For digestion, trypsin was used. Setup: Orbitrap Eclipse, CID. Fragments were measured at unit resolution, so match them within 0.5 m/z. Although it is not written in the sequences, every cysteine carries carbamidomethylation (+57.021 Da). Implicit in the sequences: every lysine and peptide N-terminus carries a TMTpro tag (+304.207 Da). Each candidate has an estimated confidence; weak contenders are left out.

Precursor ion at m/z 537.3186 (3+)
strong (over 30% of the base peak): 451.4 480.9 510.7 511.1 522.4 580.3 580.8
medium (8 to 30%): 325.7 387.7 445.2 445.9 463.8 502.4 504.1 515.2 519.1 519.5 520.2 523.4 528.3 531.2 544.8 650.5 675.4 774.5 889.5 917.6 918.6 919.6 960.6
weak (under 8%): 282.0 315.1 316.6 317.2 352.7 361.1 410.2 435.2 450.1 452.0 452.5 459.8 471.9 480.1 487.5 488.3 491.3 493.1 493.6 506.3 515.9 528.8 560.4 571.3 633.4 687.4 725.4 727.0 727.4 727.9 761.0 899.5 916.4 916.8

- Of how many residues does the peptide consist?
  Length: 10 residues.

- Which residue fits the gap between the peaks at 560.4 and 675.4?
  The residue mass of aspartate (D) is 115.0, which matches the gap of 115.0.

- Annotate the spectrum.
  b9++ = 580.3 | y1 = 451.4 | b7++ = 480.9 | y2 = 522.4 | b6++ = 445.2 | b5++ = 387.7 | b6 = 889.5 | y3++ = 325.7 | y3 = 650.5 | y2 M+1 = 523.4 | b5 = 774.5 | b7 = 960.6 | y6-H2O = 917.6 | b4 = 675.4 | b8++ = 544.8 | y3-NH3 = 633.4 | b3 = 560.4

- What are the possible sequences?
  AALDVDAQAK (confidence 0.99)